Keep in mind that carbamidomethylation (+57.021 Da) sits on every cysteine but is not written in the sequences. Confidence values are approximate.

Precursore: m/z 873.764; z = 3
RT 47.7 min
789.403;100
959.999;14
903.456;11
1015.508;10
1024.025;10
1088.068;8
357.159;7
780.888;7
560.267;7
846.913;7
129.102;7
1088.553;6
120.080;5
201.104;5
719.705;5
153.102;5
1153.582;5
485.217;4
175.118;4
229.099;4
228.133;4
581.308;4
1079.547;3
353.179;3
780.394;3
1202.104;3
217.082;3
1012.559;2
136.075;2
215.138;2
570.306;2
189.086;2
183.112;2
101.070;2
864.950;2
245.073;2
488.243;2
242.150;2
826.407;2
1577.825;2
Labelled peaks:
mz,ion
175.118,y1
581.308,y4
789.403,y13++
846.913,y14++
903.456,y15++
959.999,y16++
1024.025,y17++
1088.068,y18++
1153.582,y19++
1202.104,y20++
217.082,b2
780.394,y13-H2O++
780.888,y13-NH3++
1015.508,y17-NH3++
1079.547,y18-NH3++
189.086,a2
201.104,int PM-CO
215.138,int TL
229.099,int PM
242.150,int QL
357.159,int PMQ
485.217,int PMQQ
101.070,imm. Q
136.075,imm. Y
Candidates:
1. SEPMQQLLDPNTLQQSVESRYR	90%
Chemical formula: C110H179N33O39S
Measured neutral mass: 2618.270 Da

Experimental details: Sample conditions: run type: standard. The peptide ions were fragmented by HCD. Sample: chemically synthesised peptides.